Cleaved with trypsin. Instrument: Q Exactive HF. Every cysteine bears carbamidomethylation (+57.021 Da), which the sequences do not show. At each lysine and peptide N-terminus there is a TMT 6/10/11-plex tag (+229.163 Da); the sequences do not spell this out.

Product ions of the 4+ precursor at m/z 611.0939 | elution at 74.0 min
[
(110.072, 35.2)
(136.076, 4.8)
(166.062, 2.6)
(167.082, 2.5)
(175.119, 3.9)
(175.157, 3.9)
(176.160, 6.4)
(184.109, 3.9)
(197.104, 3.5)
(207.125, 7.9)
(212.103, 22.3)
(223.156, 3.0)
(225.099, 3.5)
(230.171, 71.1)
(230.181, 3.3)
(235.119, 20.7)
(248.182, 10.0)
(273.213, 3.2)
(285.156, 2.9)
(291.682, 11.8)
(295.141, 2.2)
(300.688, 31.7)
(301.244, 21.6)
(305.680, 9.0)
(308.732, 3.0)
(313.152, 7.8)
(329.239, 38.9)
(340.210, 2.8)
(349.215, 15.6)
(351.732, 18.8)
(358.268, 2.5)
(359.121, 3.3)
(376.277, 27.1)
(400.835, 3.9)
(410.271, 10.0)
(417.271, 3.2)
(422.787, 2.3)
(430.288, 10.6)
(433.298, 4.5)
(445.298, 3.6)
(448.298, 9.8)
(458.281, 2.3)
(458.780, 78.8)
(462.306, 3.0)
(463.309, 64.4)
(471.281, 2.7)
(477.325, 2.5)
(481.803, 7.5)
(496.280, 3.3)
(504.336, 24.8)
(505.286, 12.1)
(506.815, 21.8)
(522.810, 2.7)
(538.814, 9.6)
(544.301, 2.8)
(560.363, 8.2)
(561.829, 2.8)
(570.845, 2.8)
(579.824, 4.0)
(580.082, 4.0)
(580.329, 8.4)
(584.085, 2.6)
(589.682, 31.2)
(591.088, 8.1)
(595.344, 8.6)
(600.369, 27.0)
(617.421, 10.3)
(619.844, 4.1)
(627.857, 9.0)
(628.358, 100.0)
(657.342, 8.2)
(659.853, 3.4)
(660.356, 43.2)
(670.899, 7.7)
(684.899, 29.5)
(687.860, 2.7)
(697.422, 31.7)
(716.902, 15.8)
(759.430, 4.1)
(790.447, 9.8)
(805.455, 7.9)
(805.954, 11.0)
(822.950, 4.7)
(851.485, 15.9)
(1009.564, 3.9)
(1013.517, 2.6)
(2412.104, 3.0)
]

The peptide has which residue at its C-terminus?
K, lysine.

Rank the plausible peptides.
M[+15.9949]KVQDQDLPNTPHSK (confident)

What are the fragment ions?
376.28: y(1); 463.31: y(2); 600.37: y(3); 300.69: y(3)++; 697.42: y(4); 349.22: y(4)++; 1009.56: y(7); 505.29: y(7)++; 561.83: y(8)++; 417.27: b(3)++; 538.81: b(5)++; 660.36: b(7)++; 716.90: b(8)++; 358.27: y(1)-H2O; 445.30: y(2)-H2O; 291.68: y(3)-H2O++; 340.21: y(4)-H2O++; 496.28: y(7)-H2O++; 295.14: internal PNT-H2O; 313.15: internal PNT; 359.12: internal DQD; 110.07: imm(H); 230.17: cleaved tag

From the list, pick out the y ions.
y1, y2, y3, y4, y7 and y8.

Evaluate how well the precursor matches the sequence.
That is an error of +4.6 ppm, since the calculated m/z is 611.0911.